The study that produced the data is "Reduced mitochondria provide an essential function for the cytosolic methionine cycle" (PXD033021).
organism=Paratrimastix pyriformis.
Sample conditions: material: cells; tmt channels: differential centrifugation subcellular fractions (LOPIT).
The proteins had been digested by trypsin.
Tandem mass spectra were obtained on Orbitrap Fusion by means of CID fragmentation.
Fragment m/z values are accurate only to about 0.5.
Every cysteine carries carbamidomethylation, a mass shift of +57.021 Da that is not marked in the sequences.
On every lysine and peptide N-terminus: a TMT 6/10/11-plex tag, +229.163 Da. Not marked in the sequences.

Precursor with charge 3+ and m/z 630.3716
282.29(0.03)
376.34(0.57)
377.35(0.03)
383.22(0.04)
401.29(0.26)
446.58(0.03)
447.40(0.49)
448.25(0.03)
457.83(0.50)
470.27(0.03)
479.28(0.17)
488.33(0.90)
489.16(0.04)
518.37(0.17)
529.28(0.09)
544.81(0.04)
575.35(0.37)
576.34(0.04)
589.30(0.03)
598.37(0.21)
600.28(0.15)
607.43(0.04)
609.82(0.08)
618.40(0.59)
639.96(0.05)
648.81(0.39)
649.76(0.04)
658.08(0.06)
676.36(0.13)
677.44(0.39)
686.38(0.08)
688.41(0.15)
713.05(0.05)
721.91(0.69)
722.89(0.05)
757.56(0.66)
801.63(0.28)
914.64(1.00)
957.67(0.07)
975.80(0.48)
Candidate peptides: {"AAAMNIIPTTTGAAK": "confident"}
Modified residues: only the fixed ones
Molecular formula: C77[13C]8H147N19[15N]2O24S
Precursor error: +3.8 ppm
Explained intensity: 83%
Bonds covered: 8 of 14
Protein match: Glyceraldehyde-3-phosphate dehydrogenase (GAPDH3, A0SNX1)
Location: 215-229
Protein's organism: Paratrimastix pyriformis
Explained peaks: 914.64 b7, 488.33 y8++, 721.91 b13++, 757.56 b14++, 376.34 y1, 457.83 b7++, 447.40 y2, 975.80 y8, 677.44 b12-H2O++, 575.35 y4, 801.63 b6, 401.29 b6++, 598.37 b10-H2O++, 518.37 y3, 479.28 y8-H2O++, 688.41 b5, 676.36 y5, 686.38 b12++, 957.67 y8-H2O, 658.08 b11++, 713.05 b13-H2O++, 607.43 b10++, 544.81 y9++, 576.34 y4 M+1, 448.25 y2 M+1, 377.35 y1 M+1